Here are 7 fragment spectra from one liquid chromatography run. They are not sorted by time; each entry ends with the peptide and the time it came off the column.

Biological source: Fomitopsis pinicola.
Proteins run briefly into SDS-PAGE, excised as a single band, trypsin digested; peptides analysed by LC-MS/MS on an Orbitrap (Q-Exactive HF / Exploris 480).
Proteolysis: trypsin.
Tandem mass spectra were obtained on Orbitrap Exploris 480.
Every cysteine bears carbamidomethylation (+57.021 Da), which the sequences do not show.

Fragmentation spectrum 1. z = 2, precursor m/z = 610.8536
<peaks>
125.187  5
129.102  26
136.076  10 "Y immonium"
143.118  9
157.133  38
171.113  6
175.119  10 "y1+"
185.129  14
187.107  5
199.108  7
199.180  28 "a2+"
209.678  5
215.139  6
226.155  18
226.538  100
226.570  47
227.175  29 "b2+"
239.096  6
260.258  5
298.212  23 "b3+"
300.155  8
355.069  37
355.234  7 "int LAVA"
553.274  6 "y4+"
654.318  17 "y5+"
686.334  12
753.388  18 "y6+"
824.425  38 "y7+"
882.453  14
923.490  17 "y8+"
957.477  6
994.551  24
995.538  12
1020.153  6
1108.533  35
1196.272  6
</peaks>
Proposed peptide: LLAVAVTSYQR
Est. probability: 99%
RT: 50.9 min

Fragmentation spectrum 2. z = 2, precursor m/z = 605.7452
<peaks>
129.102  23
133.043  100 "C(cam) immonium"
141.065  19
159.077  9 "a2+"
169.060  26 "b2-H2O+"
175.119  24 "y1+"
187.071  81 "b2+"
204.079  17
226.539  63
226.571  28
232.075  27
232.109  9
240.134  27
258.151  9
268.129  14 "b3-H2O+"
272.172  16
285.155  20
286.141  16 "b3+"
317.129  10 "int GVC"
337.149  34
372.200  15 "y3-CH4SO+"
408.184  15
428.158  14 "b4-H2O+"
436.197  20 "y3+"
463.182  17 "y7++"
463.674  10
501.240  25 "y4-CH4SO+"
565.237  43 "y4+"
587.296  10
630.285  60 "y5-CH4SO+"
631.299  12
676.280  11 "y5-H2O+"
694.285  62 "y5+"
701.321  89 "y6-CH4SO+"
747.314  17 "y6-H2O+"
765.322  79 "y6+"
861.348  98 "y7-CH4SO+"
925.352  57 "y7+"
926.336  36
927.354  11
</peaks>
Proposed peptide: EGVCAEENM[Oxidation]R
Est. probability: 99%
RT: 19.3 min

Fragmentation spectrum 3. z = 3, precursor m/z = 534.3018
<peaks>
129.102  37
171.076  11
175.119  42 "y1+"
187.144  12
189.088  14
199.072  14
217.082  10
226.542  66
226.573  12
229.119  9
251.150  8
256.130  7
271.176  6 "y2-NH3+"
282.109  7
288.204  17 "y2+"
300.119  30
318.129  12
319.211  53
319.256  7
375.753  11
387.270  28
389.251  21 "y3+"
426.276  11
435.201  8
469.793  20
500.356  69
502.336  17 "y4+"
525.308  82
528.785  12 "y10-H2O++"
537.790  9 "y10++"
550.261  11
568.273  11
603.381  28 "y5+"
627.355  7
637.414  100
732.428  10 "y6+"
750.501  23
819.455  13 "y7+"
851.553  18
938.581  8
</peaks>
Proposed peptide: VKDLAPGTSETITLR
Est. probability: 99%
RT: 40.3 min

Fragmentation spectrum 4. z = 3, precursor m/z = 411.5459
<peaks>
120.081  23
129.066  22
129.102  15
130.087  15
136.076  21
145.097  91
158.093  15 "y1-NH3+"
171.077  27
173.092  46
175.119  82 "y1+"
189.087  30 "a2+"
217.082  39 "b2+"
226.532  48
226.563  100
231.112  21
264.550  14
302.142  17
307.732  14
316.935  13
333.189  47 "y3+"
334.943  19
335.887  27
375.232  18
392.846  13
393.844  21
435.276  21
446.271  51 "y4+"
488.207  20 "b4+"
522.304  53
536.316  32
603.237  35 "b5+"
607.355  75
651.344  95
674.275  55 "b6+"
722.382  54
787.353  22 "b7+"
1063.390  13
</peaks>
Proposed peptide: DTRDDALLGTR
Est. probability: 99%
RT: 27.9 min

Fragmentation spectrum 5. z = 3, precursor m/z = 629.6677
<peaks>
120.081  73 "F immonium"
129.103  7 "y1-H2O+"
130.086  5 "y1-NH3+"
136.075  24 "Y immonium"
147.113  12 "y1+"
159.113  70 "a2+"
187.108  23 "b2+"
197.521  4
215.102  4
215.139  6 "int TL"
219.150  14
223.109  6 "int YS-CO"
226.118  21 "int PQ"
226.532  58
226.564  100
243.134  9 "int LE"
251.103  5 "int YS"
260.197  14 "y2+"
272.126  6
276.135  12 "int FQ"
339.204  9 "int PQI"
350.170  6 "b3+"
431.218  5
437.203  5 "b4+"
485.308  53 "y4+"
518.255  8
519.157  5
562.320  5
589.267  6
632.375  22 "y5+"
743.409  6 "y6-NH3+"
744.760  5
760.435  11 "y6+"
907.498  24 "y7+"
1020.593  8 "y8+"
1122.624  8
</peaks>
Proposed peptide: SVYSSTLEIFQFPQIK
Est. probability: 99%
RT: 97.8 min

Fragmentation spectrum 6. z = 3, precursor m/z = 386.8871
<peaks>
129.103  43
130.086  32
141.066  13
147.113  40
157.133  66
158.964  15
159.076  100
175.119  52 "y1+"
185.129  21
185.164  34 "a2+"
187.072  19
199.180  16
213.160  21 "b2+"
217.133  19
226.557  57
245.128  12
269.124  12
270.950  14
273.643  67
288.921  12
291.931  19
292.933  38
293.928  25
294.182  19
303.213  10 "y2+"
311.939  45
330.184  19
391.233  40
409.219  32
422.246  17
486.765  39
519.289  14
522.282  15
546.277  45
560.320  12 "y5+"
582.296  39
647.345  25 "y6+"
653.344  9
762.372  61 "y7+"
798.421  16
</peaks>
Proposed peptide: VLAIDSGAEKR
Est. probability: 99%
RT: 20.0 min

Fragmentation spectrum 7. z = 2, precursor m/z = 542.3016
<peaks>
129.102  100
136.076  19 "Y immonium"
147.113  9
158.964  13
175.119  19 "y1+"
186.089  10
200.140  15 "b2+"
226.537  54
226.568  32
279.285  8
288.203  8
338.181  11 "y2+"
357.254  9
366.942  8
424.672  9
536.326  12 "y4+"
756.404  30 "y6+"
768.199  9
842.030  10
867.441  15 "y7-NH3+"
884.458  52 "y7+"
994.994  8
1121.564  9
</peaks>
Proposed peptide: AKQGYVVYR
Est. probability: 99%
RT: 17.7 min